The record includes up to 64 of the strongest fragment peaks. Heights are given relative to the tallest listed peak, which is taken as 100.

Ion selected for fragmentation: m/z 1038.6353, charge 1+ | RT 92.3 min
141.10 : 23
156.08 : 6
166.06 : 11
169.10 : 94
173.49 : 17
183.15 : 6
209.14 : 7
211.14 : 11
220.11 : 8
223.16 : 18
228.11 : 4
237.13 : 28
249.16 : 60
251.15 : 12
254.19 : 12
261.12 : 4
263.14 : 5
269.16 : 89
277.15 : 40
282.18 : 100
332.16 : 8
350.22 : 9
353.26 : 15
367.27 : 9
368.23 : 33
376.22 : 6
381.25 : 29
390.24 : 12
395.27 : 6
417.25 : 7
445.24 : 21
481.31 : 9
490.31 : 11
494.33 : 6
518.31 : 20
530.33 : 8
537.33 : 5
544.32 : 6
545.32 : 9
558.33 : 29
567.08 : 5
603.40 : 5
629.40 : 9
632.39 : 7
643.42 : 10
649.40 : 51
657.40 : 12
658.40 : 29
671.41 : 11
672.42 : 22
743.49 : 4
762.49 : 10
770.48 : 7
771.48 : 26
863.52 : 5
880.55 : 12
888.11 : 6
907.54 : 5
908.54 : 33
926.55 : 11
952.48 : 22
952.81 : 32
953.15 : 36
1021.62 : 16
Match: YLLPAIVHI
Chance of being right: 99%
Theoretical neutral mass: 1037.6274 Da | Precursor mass error: +0.6 ppm | Measured neutral mass: 1037.628 Da
Peak identities:
249.16: a_2
251.15: y_2-H2O
269.16: y_2
277.15: b_2
282.18: internal LPA
350.22: y_3-H2O
368.23: y_3
381.25: internal PAIV
390.24: b_3
395.27: internal LLPA
481.31: y_4
518.31: internal PAIVH
530.33: a_5
558.33: b_5
643.42: a_6
649.40: y_6
671.41: b_6
762.49: y_7
770.48: b_7
907.54: b_8

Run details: This one is from Homo sapiens. Experimental condition: run type: fraction series; strain: SK-N-MC expressing HLA-A*02:01; material: cells; health: Ewing sarcoma; treatment: untreated; extract: HLA class I peptides (bb7.2 immunoprecipitation); fraction: 1. The peptides went into the measurement without being digested by a protease. What were the spectra measured on? Orbitrap Fusion.